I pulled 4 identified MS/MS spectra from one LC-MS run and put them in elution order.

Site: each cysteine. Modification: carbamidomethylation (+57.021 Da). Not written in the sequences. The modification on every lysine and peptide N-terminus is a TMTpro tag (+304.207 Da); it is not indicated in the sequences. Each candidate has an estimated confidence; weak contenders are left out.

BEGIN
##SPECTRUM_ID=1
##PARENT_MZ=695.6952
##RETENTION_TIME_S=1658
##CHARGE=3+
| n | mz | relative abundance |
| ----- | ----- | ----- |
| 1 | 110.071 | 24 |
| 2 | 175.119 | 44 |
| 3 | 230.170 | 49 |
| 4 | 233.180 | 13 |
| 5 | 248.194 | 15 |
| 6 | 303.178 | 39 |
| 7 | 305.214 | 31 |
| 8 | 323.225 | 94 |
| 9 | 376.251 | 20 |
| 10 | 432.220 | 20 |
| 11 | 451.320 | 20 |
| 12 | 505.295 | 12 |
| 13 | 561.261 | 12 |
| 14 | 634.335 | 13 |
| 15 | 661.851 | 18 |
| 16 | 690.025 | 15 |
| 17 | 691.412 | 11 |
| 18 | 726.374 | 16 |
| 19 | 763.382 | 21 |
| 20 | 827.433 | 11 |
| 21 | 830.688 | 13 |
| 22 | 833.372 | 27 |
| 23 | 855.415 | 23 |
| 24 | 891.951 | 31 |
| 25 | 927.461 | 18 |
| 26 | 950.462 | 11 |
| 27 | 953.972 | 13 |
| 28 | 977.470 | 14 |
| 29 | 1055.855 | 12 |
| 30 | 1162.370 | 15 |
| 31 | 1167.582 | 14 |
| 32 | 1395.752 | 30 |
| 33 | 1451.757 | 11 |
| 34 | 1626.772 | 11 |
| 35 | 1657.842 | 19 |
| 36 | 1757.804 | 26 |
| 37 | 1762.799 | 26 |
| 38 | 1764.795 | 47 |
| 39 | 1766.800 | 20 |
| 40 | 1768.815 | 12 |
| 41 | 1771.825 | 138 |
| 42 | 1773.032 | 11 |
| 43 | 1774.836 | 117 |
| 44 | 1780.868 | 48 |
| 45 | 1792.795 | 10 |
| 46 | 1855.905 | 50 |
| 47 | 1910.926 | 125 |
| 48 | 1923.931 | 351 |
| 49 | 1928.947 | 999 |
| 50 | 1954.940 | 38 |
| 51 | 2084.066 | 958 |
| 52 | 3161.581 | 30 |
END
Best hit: AEEEGKGSQEEAGR
Estimated probability: 0.90
Close rivals: none close
Identified fragments: y1 175.119 | y3 303.178 | whole tag 305.214 | b1 376.251 | y4 432.220 | b2 505.295 | y5 561.261 | b3 634.335 | y10^2 661.851 | prec-17^3 690.025 | y11^2 726.374 | b4 763.382 | b10^2 827.433 | y8 833.372 | y13^2 855.415 | b11^2 891.951 | b12^2 927.461 | y11 1451.757

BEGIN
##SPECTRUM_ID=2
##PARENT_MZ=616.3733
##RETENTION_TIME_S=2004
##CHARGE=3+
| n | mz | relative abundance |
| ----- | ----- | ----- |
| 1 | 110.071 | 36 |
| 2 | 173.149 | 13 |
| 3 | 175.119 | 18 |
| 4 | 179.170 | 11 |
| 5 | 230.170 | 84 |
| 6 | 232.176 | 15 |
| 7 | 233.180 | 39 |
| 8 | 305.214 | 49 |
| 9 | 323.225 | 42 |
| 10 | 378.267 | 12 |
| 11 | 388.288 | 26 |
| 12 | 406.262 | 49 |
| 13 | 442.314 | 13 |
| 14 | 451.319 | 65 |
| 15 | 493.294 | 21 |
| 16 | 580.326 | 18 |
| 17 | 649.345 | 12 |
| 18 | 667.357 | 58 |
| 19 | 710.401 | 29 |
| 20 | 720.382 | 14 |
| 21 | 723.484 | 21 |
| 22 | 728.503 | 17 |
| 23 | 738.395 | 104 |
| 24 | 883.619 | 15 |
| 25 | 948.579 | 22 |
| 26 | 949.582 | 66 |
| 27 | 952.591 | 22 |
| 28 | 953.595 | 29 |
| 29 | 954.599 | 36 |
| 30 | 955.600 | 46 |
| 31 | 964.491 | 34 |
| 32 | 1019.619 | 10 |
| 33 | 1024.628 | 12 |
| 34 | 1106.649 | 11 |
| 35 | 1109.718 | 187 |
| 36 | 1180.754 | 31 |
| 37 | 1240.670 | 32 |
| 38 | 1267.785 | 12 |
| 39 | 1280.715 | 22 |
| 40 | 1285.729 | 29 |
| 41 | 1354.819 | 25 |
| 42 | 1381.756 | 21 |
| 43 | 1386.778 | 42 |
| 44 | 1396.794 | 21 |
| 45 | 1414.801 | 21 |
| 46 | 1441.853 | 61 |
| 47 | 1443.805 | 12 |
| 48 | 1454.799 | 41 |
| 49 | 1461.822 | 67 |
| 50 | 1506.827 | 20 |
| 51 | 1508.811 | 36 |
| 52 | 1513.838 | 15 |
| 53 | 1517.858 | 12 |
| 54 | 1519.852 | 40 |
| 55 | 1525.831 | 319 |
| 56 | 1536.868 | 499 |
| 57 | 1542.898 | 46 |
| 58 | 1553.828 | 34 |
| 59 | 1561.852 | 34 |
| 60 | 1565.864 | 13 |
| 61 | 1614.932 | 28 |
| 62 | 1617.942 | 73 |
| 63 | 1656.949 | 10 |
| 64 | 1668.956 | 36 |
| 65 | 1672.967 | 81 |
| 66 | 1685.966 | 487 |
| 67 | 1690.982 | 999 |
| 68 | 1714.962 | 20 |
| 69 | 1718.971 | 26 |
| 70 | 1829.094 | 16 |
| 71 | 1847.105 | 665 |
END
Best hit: TSSSAPEKK
Estimated probability: 0.90
Close rivals: none close
Identified fragments: whole tag 305.214 | a1 378.267 | b1 406.262 | y2^2 442.314 | y1 451.319 | b2 493.294 | b3 580.326 | b4-18 649.345 | b4 667.357 | a5 710.401 | b5-18 720.382 | b5 738.395 | y2 883.619 | b7 964.491 | y4 1109.718 | y5 1180.754 | y6 1267.785 | y7 1354.819 | b8 1396.794 | y8 1441.853 | prec 1847.105

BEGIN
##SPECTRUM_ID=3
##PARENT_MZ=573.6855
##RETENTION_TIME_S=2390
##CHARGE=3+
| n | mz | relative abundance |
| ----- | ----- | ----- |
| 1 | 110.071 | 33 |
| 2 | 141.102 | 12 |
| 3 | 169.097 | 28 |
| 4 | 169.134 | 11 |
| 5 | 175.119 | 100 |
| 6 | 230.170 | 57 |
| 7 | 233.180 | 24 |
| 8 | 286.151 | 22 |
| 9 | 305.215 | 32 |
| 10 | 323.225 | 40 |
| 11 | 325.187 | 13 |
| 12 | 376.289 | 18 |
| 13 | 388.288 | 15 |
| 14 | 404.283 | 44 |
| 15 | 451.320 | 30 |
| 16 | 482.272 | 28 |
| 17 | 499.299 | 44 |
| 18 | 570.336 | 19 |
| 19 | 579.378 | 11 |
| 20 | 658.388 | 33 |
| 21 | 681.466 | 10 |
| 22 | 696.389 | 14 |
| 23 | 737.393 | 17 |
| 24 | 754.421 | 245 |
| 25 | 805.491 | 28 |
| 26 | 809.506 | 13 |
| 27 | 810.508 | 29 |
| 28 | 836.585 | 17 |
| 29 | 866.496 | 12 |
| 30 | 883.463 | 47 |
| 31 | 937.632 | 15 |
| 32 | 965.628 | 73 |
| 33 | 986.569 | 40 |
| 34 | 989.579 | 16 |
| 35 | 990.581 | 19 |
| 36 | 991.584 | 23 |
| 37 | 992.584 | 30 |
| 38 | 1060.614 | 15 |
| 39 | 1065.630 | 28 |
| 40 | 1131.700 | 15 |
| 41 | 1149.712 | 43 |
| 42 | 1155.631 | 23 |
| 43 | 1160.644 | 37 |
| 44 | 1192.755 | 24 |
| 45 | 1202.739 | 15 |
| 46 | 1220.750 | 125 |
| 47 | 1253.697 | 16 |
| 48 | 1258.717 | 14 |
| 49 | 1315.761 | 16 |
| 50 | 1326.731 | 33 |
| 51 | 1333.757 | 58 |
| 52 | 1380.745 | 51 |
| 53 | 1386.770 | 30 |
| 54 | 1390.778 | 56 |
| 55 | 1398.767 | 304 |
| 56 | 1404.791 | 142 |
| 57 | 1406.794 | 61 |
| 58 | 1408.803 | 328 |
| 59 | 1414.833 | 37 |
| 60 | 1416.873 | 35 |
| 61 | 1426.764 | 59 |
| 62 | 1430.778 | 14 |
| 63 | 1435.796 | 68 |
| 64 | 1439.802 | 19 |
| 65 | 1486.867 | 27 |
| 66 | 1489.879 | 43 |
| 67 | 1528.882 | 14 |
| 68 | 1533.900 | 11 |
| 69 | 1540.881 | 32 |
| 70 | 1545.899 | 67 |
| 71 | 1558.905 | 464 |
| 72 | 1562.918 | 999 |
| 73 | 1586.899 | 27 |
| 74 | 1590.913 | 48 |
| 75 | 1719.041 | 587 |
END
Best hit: VKEPSAPVQR
Estimated probability: 0.99
Close rivals: none close
Identified fragments: y1 175.119 | y2-17 286.151 | whole tag 305.215 | a1 376.289 | b1 404.283 | y4-17 482.272 | y4 499.299 | y5 570.336 | y9^2 658.388 | y7-17 737.393 | y7 754.421 | b2 836.585 | y8 883.463 | a3 937.632 | b3 965.628 | b5-18 1131.700 | b5 1149.712 | a6 1192.755 | b6-18 1202.739 | b6 1220.750 | y9 1315.761 | b8 1416.873 | prec 1719.041

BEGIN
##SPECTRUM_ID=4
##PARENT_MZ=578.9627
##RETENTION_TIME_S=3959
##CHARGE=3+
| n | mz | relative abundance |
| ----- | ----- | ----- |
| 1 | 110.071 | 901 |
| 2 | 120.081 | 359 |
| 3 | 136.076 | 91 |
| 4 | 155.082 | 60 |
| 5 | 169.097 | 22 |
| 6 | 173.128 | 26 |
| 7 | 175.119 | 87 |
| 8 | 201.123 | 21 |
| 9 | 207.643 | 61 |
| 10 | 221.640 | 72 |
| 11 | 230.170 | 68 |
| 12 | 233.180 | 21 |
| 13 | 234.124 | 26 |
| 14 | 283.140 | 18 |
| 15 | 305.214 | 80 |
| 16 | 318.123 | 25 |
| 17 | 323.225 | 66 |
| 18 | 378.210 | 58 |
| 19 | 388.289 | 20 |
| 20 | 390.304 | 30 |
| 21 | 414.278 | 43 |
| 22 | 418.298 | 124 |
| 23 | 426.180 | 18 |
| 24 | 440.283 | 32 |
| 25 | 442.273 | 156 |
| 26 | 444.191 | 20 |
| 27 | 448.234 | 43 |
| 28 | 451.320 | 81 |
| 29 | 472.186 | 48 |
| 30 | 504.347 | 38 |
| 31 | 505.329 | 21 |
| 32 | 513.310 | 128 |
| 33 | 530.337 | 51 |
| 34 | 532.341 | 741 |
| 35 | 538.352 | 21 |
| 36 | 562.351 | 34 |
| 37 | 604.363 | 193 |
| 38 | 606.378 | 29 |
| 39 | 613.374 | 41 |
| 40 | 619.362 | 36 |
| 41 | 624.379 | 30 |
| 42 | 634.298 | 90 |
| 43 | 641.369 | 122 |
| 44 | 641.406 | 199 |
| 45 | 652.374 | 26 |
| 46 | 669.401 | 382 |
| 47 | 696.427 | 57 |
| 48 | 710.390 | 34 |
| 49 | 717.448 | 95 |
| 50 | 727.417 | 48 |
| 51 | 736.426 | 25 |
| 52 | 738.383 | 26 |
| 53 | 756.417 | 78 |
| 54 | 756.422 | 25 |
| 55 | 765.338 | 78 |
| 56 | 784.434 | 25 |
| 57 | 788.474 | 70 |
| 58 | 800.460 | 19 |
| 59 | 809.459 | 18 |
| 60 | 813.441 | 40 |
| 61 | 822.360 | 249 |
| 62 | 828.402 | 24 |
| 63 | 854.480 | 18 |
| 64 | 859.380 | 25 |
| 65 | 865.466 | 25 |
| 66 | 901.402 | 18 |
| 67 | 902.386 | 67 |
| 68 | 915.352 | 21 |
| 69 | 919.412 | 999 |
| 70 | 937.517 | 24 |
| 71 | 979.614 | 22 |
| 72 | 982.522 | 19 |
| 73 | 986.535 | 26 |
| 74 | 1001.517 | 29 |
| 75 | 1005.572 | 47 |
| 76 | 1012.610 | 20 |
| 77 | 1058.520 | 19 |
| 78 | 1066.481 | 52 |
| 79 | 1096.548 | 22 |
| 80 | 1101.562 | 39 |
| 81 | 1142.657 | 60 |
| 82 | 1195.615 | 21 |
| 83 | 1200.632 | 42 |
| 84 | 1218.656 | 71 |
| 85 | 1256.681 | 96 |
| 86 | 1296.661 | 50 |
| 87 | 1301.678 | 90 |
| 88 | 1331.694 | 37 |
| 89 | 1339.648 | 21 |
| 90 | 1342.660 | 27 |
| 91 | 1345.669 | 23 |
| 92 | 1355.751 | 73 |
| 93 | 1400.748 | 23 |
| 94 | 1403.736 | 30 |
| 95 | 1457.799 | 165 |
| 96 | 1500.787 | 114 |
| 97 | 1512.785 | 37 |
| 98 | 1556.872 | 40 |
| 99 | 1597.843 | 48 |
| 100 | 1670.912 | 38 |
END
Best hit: INHFPGMGEICR
Estimated probability: 0.99
Close rivals: none close
Identified fragments: imm. H 110.071 | imm. F 120.081 | int. PG 155.082 | y1 175.119 | whole tag 305.214 | y2-17 318.123 | a1 390.304 | b1 418.298 | y3 448.234 | int. PGMGE 472.186 | a2 504.347 | b2 532.341 | y5 634.298 | a3 641.406 | b3-17 652.374 | b3 669.401 | y6 765.338 | y7 822.360 | y8-18 901.402 | y8-17 902.386 | y8 919.412 | y9 1066.481

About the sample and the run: Biological source: Rattus norvegicus. Sample details: material: hippocampus; time: young adult (8 weeks old at start); tmt mix: ethanol gavage and water gavage rats; fraction: 8. Enzyme: trypsin. Tandem mass spectra were obtained on Q Exactive HF.